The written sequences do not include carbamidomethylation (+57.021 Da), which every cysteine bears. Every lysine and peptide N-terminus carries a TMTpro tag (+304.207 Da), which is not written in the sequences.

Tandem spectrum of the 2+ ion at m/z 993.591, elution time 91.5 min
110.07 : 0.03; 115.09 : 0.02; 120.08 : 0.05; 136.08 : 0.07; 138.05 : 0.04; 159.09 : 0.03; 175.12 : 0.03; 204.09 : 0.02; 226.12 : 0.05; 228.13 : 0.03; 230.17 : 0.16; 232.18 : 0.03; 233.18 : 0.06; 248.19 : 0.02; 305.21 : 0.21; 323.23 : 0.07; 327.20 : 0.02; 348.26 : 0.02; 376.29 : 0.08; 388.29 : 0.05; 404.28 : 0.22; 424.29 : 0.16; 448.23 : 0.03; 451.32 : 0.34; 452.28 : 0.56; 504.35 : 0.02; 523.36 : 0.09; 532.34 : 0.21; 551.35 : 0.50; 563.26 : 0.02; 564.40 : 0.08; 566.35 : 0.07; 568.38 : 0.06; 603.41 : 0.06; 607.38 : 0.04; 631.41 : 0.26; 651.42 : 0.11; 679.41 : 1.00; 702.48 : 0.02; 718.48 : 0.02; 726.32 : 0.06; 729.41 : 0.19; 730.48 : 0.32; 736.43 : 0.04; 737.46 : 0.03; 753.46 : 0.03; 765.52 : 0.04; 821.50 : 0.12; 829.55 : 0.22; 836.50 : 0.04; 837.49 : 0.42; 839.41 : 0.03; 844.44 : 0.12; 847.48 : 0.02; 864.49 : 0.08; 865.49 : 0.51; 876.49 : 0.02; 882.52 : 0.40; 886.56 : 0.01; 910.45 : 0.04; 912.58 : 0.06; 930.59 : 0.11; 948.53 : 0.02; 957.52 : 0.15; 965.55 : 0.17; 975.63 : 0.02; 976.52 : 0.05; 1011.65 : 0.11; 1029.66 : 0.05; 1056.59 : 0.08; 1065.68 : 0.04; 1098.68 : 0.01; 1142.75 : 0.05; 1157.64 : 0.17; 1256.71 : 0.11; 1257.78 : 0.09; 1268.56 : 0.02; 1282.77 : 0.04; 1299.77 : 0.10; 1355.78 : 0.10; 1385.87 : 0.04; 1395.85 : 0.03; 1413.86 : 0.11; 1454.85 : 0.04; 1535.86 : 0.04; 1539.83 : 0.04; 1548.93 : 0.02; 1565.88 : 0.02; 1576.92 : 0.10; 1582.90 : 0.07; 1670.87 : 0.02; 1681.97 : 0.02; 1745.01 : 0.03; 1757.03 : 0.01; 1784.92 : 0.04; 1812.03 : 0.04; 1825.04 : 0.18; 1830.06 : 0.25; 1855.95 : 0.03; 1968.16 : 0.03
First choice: VQVVVTVLDYDK (0.99)
Elemental formula: C79[13C]14H154N16[15N]4O26; Calculated monoisotopic mass: 1985.1694 Da; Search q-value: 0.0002; Residues whose order the peaks leave open: none
Labelled peaks: 451.32 (y1) | 566.35 (y2) | 729.41 (y3) | 844.44 (y4) | 957.52 (y5) | 1056.59 (y6) | 1157.64 (y7) | 1256.71 (y8) | 1355.78 (y9) | 1454.85 (y10) | 1582.90 (y11) | 404.28 (b1) | 532.34 (b2) | 631.41 (b3) | 730.48 (b4) | 829.55 (b5) | 930.59 (b6) | 1029.66 (b7) | 1142.75 (b8) | 1257.78 (b9) | 1535.86 (b11) | 1565.88 (y11-NH3) | 912.58 (b6-H2O) | 1011.65 (b7-H2O) | 376.29 (a1) | 504.35 (a2) | 603.41 (a3) | 702.48 (a4) | 327.20 (int. QVV) | 136.08 (immonium Y) | 305.21 (intact tag)

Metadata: The sample originates from Rattus norvegicus. Sample details: material: hippocampus; time: young adult (8 weeks old at start); tmt mix: ethanol gavage and water gavage rats; fraction: 13. The enzyme used for digestion was trypsin. The mass spectrometer used for acquisition was Q Exactive HF.